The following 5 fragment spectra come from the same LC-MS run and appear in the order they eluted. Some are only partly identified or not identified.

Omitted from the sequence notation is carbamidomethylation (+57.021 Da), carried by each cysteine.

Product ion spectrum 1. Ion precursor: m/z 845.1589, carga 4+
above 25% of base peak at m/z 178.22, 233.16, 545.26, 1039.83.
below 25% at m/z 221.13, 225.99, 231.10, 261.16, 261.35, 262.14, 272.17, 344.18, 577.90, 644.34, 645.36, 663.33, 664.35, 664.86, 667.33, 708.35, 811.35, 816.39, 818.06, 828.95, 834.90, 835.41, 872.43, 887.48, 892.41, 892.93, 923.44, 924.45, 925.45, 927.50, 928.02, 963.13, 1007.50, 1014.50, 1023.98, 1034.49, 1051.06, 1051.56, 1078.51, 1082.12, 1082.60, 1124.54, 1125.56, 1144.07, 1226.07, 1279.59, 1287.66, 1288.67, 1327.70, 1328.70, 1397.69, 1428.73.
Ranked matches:
  FITEIWHPNVDK(gg)N(deam)GDVCISILHEPGEDK | 0.90
Labelled peaks: [(262.14, "y2"), (545.26, "y5"), (811.35, "y7"), (924.45, "y8"), (1124.54, "y10"), (1397.69, "y12"), (834.90, "y15(2+)"), (892.41, "y16(2+)"), (1226.07, "y21(2+)"), (925.45, "y23(3+)"), (963.13, "y24(3+)"), (1039.83, "y26(3+)"), (261.16, "b2"), (233.16, "a2"), (344.18, "int ITE")]

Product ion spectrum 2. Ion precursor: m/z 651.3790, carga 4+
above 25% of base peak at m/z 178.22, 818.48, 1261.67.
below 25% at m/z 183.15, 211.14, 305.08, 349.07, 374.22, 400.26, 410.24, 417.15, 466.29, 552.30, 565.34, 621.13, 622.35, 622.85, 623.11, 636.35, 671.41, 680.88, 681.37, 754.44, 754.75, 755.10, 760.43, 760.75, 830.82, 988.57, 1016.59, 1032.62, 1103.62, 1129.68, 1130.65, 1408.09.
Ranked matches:
  LPIPRPGEVLGLVGTN(deam)GIGK(gg)STALK | 0.90
Labelled peaks: [(818.48, "y7"), (466.29, "y8(2+)"), (988.57, "y9"), (1103.62, "y10"), (552.30, "y10(2+)"), (1261.67, "y12"), (680.88, "y13(2+)"), (760.43, "y22(3+)"), (623.11, "y24(4+)"), (211.14, "b2"), (1129.68, "b11"), (565.34, "b11(2+)"), (671.41, "b13(2+)"), (183.15, "a2"), (681.37, "y13(2+) isotope")]

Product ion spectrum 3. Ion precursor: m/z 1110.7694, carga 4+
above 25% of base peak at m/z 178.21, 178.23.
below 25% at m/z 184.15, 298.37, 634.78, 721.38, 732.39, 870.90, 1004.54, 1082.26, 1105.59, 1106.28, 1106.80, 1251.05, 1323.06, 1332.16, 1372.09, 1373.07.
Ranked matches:
  MTVAHMWFDNQIHEADTTENQSGVSFDK(gg)TSATWLALSR at M+1 | 0.55
  something unlisted | 0.45
Labelled peaks: [(1004.54, "y9"), (1105.59, "y10"), (870.90, "b14(2+)"), (1372.09, "b24(2+)"), (1106.28, "parent-17(4+)")]

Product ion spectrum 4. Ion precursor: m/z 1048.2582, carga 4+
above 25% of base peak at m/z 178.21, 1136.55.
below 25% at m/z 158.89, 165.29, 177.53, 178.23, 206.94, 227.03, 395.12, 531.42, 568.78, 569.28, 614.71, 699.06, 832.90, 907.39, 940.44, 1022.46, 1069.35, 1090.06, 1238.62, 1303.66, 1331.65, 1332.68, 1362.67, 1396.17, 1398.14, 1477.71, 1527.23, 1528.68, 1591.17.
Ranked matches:
  SK(gg)GHGFITPADGGPDIFLHISDVEGEYVPVEGDEVTYK at M+1 | 0.60
  something unlisted | 0.40
Labelled peaks: [(940.44, "y8"), (1136.55, "y10"), (568.78, "y10(2+)"), (832.90, "b16(2+)"), (1238.62, "b23(2+)"), (1331.65, "b25(2+)"), (1396.17, "b26(2+)"), (1477.71, "b27(2+)"), (1527.23, "b28(2+)"), (1022.46, "y9-17"), (569.28, "y10(2+) isotope")]

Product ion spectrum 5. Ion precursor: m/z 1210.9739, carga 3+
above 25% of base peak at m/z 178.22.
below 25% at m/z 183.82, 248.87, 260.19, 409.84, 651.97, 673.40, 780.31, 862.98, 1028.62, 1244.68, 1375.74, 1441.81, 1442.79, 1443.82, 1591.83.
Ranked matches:
  DAVLLLFANKQDLPNAMAISEMTDK(gg)LGLQSLR at M+1 | 0.60
  something unlisted | 0.40
Labelled peaks: [(673.40, "y6"), (1028.62, "y8"), (1375.74, "y11"), (1591.83, "y13"), (1441.81, "b13")]

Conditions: Sample origin: Homo sapiens. The sample: strain: HEK293T; material: cells; genotype: mysterin RING finger mutant (H4014N) overexpression; extract: K-ε-GG ubiquitin remnant peptide enrichment. Proteins were digested with trypsin. Which instrument and fragmentation? Orbitrap Fusion Lumos and HCD.